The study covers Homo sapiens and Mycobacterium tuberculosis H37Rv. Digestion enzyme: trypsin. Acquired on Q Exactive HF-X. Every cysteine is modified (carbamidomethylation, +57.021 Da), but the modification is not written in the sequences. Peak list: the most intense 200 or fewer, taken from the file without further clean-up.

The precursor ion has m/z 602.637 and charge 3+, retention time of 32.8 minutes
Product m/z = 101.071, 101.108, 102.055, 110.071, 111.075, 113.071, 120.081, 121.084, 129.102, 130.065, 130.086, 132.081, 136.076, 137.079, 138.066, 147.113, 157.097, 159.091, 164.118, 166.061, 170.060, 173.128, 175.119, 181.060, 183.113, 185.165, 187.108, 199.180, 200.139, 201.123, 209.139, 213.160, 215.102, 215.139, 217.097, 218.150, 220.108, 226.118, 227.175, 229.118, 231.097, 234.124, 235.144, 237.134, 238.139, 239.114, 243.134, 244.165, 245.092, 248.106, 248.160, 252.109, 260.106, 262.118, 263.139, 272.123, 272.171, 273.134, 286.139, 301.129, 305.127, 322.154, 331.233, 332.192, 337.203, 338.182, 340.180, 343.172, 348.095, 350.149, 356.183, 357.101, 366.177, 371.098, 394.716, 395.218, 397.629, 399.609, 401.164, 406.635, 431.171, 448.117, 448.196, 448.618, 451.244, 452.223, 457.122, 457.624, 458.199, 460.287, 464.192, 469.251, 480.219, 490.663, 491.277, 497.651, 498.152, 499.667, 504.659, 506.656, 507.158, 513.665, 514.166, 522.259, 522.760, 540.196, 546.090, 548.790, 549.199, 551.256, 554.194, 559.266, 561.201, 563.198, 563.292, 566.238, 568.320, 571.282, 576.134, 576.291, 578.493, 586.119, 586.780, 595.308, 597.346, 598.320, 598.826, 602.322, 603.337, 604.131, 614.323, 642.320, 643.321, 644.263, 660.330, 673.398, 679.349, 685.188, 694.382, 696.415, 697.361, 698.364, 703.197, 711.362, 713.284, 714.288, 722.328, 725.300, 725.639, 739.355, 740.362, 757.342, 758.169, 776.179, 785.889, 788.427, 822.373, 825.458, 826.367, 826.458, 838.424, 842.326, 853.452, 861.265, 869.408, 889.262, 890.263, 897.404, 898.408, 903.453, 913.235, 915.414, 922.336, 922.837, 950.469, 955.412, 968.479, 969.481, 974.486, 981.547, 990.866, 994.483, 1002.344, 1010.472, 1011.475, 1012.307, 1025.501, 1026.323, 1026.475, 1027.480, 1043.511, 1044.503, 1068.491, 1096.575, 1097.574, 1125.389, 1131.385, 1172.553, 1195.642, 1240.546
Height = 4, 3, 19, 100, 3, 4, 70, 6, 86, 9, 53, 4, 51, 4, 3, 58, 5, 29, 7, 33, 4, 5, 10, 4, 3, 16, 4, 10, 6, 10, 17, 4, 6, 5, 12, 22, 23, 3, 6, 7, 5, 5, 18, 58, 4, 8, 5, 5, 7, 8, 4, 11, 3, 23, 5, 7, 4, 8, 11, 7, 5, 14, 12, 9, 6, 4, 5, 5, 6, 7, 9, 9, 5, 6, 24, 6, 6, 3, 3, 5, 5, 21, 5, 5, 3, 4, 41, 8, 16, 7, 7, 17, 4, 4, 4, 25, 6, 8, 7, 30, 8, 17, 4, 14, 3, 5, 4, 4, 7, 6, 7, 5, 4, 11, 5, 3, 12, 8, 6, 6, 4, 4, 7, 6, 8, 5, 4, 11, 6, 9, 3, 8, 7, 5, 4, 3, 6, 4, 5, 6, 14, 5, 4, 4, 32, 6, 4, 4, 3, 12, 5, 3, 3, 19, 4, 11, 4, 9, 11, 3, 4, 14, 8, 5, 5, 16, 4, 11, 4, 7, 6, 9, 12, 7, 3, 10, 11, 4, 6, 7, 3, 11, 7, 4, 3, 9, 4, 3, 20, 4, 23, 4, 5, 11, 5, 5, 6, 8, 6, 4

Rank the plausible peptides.
KFNWYVDGVEVHNAK (0.99)

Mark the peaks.
  147.11 y1
  218.15 y2
  332.19 y3
  469.25 y4
  568.32 y5
  697.36 y6
  853.45 y8
  968.48 y9
  576.29 b4
  739.36 b5
  838.42 b6
  1010.47 b8
  129.10 y1-H2O
  130.09 y1-NH3
  200.14 y2-H2O
  201.12 y2-NH3
  451.24 y4-H2O
  452.22 y4-NH3
  679.35 y6-H2O
  340.18 y6-H2O(2+)
  950.47 y9-H2O
  559.27 b4-NH3
  722.33 b5-NH3
  660.33 b11-H2O(2+)
  101.11 a1
  711.36 a5
  903.45 precursor(2+)
  272.12 int(VDG)
  286.14 int(GVE)
  366.18 int(EVH)
  401.16 int(DGVE)
  448.20 int(FNW)
  464.19 int(NWY)
  480.22 int(EVHN)
  102.06 Imm-E
  110.07 Imm-H
  120.08 Imm-F
  136.08 Imm-Y
  159.09 Imm-W
  111.08 Imm-H M+1
  121.08 Imm-F M+1
  137.08 Imm-Y M+1
  698.36 y6 M+1
  740.36 b5 M+1
  969.48 y9 M+1
  1011.48 b8 M+1

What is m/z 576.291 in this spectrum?
That peak, m/z 576.291, is b4: the first 4 residues (KFNW), charge 1+.